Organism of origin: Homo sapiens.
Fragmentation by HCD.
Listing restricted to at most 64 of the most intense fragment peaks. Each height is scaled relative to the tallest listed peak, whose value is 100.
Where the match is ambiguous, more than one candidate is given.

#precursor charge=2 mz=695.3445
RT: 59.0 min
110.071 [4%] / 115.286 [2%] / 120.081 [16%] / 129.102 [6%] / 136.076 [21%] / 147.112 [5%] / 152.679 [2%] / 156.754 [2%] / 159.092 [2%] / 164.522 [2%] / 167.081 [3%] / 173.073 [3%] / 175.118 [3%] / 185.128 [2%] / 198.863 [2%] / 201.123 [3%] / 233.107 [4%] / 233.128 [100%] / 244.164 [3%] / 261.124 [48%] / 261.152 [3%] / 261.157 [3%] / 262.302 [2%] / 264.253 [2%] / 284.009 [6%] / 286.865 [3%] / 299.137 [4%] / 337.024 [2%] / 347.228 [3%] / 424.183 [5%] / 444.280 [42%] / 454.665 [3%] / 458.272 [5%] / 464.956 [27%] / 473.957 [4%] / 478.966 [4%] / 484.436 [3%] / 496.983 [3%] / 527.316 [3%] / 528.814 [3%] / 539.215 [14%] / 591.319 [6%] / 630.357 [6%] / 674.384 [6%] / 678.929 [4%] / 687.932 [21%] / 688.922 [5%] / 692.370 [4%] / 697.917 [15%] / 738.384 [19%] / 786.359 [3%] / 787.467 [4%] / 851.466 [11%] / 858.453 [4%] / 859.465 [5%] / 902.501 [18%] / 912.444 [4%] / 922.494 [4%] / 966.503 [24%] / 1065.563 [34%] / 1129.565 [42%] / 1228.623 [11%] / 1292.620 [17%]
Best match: PYYDLFM[+15.9949]PSLK
Probability: 70%
Other possibilities: PYYDIFM[+15.9949]PSLK 25%
The I/L forms fit the peaks equally well.
Ion assignments under the best match: 120.081 -> imm. F | 129.102 -> y1-H2O | 136.076 -> imm. Y | 147.112 -> y1 | 201.123 -> int SL | 233.128 -> a2 | 261.124 -> b2 | 261.157 -> int LF | 347.228 -> y3 | 424.183 -> b3 | 444.280 -> y4 | 527.316 -> y5-CH4SO | 539.215 -> b4 | 591.319 -> y5 | 674.384 -> y6-CH4SO | 738.384 -> y6 | 787.467 -> y7-CH4SO | 851.466 -> y7 | 902.501 -> y8-CH4SO | 966.503 -> y8 | 1065.563 -> y9-CH4SO | 1129.565 -> y9 | 1228.623 -> y10-CH4SO | 1292.620 -> y10